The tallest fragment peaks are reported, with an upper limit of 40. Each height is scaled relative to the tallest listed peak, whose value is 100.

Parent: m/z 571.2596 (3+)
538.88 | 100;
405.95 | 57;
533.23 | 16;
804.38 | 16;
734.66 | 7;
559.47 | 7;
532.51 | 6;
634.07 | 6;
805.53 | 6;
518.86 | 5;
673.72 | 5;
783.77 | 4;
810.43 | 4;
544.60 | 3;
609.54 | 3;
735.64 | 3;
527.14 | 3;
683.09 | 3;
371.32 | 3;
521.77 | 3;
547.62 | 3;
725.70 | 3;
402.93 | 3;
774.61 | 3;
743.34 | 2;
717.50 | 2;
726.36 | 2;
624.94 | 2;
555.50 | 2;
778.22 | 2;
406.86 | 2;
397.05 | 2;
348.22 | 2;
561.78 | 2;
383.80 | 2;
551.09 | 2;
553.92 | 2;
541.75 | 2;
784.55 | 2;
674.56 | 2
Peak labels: 804.38 [y7], 402.93 [y7++], 726.36 [b12++], 810.43 [b7-H3PO4], 405.95 [b7-H3PO4++], 518.86 [b9-H3PO4++], 634.07 [b11-H3PO4++], 734.66 [b13-H3PO4++], 538.88 [p-H3PO4+++], 805.53 [y7 M+1]
Sequence: RLGREES[Phospho]PETESNK (confidence 0.99)
Elemental formula: C65H111N22O30P; Precursor error: -0.3 ppm; Neutral mass: 1710.757 Da

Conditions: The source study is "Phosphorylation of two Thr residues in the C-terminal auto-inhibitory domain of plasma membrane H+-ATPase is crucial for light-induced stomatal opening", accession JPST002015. The sample was sourced from Arabidopsis thaliana. Guard cell protoplasts stopped with TCA; urea lysis, reduction/alkylation, Lys-C/trypsin digestion, phosphopeptide enrichment by HAMMOC (lactic acid-modified titania); nanoLC-MS/MS on C18, LTQ-Orbitrap, DDA top-10. Experimental condition: material: guard cell protoplasts; extract: phosphopeptides (HAMMOC enrichment). Enzymatic digestion was performed using trypsin. Run on LTQ Orbitrap. Fragment masses are of low resolution, good to about 0.5 m/z.